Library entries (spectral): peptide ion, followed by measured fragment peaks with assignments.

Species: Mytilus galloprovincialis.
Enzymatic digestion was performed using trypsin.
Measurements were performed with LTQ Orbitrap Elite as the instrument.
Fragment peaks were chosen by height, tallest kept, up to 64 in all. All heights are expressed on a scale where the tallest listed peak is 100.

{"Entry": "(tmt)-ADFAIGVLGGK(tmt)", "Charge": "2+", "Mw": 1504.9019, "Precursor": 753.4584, "msms": [[108.820, 2], [110.071, 5], [120.081, 6, "immonium F"], [175.156, 4], [186.152, 2], [188.159, 3], [230.170, 51, "tag ion"], [253.242, 60], [257.255, 75], [259.275, 100], [273.212, 6, "a1"], [301.207, 7, "b1"], [334.140, 3, "int(DFA)"], [341.219, 3, "int(AIGV)"], [365.139, 3], [376.276, 15, "y1"], [377.239, 2], [394.077, 3], [415.233, 2], [416.235, 36, "b2"], [419.322, 2], [430.157, 2], [433.300, 5, "y2"], [490.320, 22, "y3"], [500.200, 3], [535.307, 9, "a3"], [563.302, 22, "b3"], [570.607, 3], [578.194, 4], [582.375, 3], [601.750, 2], [603.404, 28, "y4"], [606.342, 7, "a4"], [634.339, 45, "b4"], [643.990, 4], [644.416, 3], [682.315, 3], [684.301, 3], [702.473, 4, "y5"], [738.210, 3], [747.423, 16, "b5"], [759.492, 42, "y6"], [783.165, 3], [804.444, 38, "b6"], [810.180, 4], [872.577, 20, "y7"], [894.268, 3], [903.514, 26, "b7"], [943.608, 10, "y8"], [1016.600, 9, "b8"], [1067.635, 4], [1090.679, 7, "y9"], [1099.430, 3], [1128.055, 4], [1192.958, 4], [1196.436, 4], [1205.699, 4, "y10"], [1230.586, 4], [1341.221, 4], [1347.773, 5], [1348.786, 44], [1350.784, 15], [1352.777, 7], [1423.472, 4]]}
Reliability: very strong, 99%

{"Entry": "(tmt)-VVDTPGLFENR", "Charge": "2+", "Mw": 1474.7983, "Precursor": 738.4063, "msms": [[110.071, 8], [116.071, 8], [120.081, 19, "immonium F"], [155.081, 6], [158.092, 5, "y1-NH3"], [175.119, 20, "y1"], [186.152, 5], [188.160, 8], [226.373, 5], [229.166, 6], [230.170, 80, "tag ion"], [253.242, 100], [257.255, 73], [259.261, 7], [259.275, 50], [261.268, 59], [268.166, 9, "int(PGL)"], [272.135, 19, "y2-NH3"], [289.161, 22, "y2"], [297.245, 6], [301.243, 31, "a1"], [305.788, 6], [329.238, 29, "b1"], [343.254, 13], [415.234, 7, "int(PGLF)"], [418.204, 6, "y3"], [428.307, 12, "b2"], [436.574, 6], [458.280, 7], [484.356, 6], [543.334, 58, "b3"], [565.268, 8, "y4"], [568.103, 5], [571.365, 10], [578.491, 5], [593.536, 6], [595.125, 7], [599.277, 5], [644.381, 26, "b4"], [690.524, 8], [714.084, 6], [793.380, 9], [798.453, 38, "b6"], [815.404, 13, "y7-NH3"], [832.432, 53, "y7"], [862.038, 7], [883.542, 20, "a7"], [889.454, 44], [911.534, 21, "b7"], [915.462, 8, "y8-H2O"], [916.453, 10, "y8-NH3"], [933.477, 95, "y8"], [1048.508, 14, "y9"], [1147.574, 48, "y10"], [1246.636, 33], [1274.656, 9], [1277.651, 10], [1301.648, 13], [1303.660, 12], [1317.670, 11], [1318.676, 55], [1319.686, 91], [1422.790, 11], [1466.592, 9]]}
Reliability: very strong, 99%